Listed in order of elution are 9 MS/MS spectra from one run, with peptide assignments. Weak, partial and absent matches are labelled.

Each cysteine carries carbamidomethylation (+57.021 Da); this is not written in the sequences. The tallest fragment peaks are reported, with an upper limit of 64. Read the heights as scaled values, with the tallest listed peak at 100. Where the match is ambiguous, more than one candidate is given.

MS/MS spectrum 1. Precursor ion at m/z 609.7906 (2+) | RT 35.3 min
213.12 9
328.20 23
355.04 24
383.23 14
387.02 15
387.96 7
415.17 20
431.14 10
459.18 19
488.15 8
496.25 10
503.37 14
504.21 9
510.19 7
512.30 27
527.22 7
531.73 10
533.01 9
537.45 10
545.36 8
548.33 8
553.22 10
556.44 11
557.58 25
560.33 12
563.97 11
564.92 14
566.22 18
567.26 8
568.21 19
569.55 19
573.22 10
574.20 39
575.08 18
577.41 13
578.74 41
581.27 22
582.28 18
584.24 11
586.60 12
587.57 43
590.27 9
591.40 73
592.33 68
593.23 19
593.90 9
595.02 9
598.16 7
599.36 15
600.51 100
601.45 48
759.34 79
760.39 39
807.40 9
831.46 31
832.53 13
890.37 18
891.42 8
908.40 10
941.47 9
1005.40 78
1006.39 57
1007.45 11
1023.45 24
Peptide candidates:
1) LVDMPEDEAAK at M+1 (0.99)
Modified residues: none; Monoisotopic mass: 1216.5646 Da; Measured neutral mass: 1217.567 Da (M+1 peak); Order taken from the database: L1-V2, E6-K11
Interpreted peaks: 759.34 y7, 890.37 y8 +M, 1005.40 y9 +D, 503.37 y9 2+, 213.12 b2 +LV, 328.20 b3 +D, 459.18 b4 +M, 556.44 b5 +P, 431.14 a4, 600.51 precursor-H2O 2+, 760.39 y7 isotope, 891.42 y8 isotope, 1006.39 y9 isotope

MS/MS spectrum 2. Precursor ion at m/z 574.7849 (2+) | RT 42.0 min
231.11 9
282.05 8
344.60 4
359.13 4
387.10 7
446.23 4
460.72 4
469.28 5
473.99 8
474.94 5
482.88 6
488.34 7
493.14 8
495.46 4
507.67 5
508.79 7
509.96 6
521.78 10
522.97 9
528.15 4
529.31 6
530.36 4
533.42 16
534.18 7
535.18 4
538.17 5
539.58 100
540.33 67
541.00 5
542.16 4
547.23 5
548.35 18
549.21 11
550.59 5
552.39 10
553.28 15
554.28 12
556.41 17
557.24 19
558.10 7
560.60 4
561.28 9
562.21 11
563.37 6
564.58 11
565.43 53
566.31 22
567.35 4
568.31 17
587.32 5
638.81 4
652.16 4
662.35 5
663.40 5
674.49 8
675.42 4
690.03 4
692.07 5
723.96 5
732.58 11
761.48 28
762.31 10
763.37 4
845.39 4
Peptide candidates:
1) GDDVSLDTGLR at M+1 (0.60)
2) none of these (0.40)
Measured neutral mass: 1147.555 Da (M+1 peak)
Interpreted peaks: 561.28 y5, 674.49 y6 +L, 761.48 y7 +S, 387.10 b4, 587.32 b6 +SL, 359.13 a4, 565.43 precursor-H2O 2+, 675.42 y6 isotope, 762.31 y7 isotope

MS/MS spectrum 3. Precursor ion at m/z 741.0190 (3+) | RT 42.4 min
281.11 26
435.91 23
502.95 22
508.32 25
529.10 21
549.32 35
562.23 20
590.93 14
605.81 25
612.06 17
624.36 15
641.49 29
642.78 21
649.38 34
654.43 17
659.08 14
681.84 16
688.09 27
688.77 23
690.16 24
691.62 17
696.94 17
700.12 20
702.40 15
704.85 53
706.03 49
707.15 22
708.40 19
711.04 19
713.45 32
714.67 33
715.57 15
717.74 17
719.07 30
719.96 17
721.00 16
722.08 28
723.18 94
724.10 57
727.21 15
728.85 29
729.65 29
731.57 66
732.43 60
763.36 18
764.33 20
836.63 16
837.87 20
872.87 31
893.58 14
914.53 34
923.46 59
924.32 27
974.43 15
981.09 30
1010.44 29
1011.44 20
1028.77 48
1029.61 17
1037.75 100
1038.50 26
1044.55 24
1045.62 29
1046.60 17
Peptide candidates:
1) ATHGTGDGSTIVISCSEATDIK at M+1 (0.99)
Modified residues: only the fixed ones; Monoisotopic mass: 2219.0376 Da; Measured neutral mass: 2220.035 Da (M+1 peak); Order taken from the database: A1-S9, T10-I11, S16-A18, T19-D20
Interpreted peaks: 763.36 y7, 923.46 y8 +C, 1010.44 y9 +S, 612.06 y11 2+ +VI, 719.07 y13 2+ +TI, 549.32 b12 2+, 605.81 b13 2+ +I, 649.38 b14 2+ +S, 872.87 b18 2+, 981.09 b20 2+ +TD, 1037.75 b21 2+ +I, 914.53 b19-H2O 2+, 924.32 y8 isotope, 1011.44 y9 isotope

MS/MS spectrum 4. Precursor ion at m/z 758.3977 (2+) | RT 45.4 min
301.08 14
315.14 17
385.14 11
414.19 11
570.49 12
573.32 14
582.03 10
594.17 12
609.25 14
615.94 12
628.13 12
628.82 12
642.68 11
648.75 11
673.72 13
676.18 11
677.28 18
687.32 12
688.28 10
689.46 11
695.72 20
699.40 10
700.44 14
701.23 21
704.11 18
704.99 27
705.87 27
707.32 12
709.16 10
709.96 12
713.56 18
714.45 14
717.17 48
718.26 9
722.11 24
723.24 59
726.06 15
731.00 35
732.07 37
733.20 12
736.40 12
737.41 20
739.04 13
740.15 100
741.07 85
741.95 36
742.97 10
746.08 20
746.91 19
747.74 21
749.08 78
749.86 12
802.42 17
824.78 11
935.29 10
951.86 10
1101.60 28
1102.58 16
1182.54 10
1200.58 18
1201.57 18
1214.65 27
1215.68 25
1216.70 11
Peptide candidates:
1) YHIGEIDASTIPAK at M+1 (0.99)
Modified residues: none; Monoisotopic mass: 1513.7777 Da; Measured neutral mass: 1514.781 Da (M+1 peak); Order taken from the database: Y1-H2, G4-I6, A8-I11, P12-K14
Interpreted peaks: 315.14 y3 +PAK, 687.32 y7, 802.42 y8 +D, 1101.60 y11 +GEI, 1214.65 y12 +I, 301.08 b2 +YH, 414.19 b3 +I, 713.56 b6 +GEI, 1200.58 b11, 1182.54 b11-H2O, 749.08 precursor-H2O 2+, 1102.58 y11 isotope, 1215.68 y12 isotope

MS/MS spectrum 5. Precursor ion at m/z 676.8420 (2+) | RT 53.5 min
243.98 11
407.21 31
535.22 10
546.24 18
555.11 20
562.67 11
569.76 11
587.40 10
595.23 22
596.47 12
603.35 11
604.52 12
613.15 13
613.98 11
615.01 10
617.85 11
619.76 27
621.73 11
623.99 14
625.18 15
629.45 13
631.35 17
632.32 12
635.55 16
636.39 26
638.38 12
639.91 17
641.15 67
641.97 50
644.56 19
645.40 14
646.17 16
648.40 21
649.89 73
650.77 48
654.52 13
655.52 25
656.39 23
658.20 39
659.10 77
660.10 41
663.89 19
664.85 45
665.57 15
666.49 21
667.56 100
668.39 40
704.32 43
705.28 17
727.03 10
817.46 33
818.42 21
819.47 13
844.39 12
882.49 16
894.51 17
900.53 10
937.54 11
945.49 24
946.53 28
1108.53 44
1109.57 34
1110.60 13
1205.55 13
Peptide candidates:
1) NEYQLTDDIIK at M+1 (0.99)
Modified residues: none; Monoisotopic mass: 1350.6667 Da; Measured neutral mass: 1351.669 Da (M+1 peak); Order taken from the database: N1-E2, D7-I10
Interpreted peaks: 603.35 y5, 704.32 y6 +T, 817.46 y7 +L, 945.49 y8 +Q, 1108.53 y9 +Y, 243.98 b2 +NE, 407.21 b3 +Y, 535.22 b4 +Q, 648.40 b5 +L, 1205.55 b10, 631.35 b5-NH3, 667.56 precursor-H2O 2+, 705.28 y6 isotope, 818.42 y7 isotope, 1109.57 y9 isotope

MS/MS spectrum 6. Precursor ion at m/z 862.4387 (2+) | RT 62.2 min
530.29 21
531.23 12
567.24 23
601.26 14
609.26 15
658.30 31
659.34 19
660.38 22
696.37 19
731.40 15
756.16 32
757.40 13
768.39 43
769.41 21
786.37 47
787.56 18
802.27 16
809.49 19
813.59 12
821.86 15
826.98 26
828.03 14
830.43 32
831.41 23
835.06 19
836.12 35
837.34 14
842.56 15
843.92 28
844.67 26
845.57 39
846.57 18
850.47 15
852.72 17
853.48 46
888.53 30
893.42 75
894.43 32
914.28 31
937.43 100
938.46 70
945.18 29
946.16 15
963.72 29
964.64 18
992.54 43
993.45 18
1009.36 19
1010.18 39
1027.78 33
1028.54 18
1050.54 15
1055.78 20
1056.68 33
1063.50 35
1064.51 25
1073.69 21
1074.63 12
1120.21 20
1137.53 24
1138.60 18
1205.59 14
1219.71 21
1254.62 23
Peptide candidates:
1) DSAAQLSLPSTFATASR at M+1 (0.40)
2) none of these (0.60)
Measured neutral mass: 1722.863 Da (M+1 peak)
Interpreted peaks: 937.43 y9, 1050.54 y10 +L, 1137.53 y11 +S, 786.37 b8, 768.39 b8-H2O, 787.56 b8 isotope, 938.46 y9 isotope, 1138.60 y11 isotope

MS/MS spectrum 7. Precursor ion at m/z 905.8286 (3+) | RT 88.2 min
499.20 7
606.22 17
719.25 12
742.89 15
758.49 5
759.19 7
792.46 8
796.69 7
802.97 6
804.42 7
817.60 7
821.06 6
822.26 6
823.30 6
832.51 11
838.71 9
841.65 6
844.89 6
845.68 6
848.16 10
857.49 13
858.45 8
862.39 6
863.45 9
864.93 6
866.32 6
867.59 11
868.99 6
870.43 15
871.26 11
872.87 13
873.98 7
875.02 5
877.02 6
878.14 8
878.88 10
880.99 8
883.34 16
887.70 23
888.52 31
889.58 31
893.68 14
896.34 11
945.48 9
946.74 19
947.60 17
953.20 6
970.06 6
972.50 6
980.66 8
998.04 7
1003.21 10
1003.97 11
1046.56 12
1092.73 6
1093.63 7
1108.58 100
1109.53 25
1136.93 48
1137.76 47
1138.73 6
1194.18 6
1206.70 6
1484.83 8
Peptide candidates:
1) AAADLGPLLDPSAAVSALAFHSIGPVPR at M+2 (0.70)
2) none of these (0.30)
Measured neutral mass: 2714.464 Da (M+2 peak)
Interpreted peaks: 862.39 y8, 888.52 y18 2+, 946.74 y19 2+ +D, 1003.21 y20 2+ +L, 1108.58 y22 2+ +PL, 1136.93 y23 2+ +G, 499.20 b6, 817.60 b18 2+, 804.42 b9-H2O, 1093.63 a12

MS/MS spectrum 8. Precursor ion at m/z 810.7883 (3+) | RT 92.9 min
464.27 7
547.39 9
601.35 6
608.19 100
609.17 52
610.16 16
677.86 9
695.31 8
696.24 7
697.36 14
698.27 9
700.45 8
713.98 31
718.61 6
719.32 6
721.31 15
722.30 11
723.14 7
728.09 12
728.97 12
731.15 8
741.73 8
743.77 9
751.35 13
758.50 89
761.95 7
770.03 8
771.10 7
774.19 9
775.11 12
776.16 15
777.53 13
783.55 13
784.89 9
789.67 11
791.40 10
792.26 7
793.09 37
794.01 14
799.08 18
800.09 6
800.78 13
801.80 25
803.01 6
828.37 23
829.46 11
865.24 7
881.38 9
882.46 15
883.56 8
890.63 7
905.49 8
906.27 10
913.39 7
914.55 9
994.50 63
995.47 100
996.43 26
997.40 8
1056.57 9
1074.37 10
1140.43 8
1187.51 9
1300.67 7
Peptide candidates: no reliable match
Measured neutral mass: 2429.343 Da

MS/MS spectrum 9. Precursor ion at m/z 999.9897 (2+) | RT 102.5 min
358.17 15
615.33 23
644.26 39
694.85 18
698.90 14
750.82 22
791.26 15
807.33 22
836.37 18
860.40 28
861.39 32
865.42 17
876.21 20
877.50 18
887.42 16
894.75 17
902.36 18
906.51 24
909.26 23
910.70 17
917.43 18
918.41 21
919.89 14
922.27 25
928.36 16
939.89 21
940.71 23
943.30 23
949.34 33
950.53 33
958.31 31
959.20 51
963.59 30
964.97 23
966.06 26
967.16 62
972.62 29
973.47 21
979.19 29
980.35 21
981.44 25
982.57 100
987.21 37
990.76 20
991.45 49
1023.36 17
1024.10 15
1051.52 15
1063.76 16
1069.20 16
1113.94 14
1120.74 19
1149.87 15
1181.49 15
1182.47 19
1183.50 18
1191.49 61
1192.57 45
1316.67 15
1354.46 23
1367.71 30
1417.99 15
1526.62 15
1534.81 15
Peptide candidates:
1) GCFSELISLMESGLGLER at M+1 (0.35)
2) none of these (0.65)
Measured neutral mass: 1997.965 Da (M+1 peak)
Interpreted peaks: 644.26 y6, 860.40 y8 +ES, 991.45 y9 +M, 1191.49 y11 +SL, 807.33 b7, 1354.46 b12, 876.21 b8-H2O, 1192.57 y11 isotope

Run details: Protease for the digest: trypsin. The fragments were produced by CID. The fragment scans are low resolution (about ±0.5 m/z).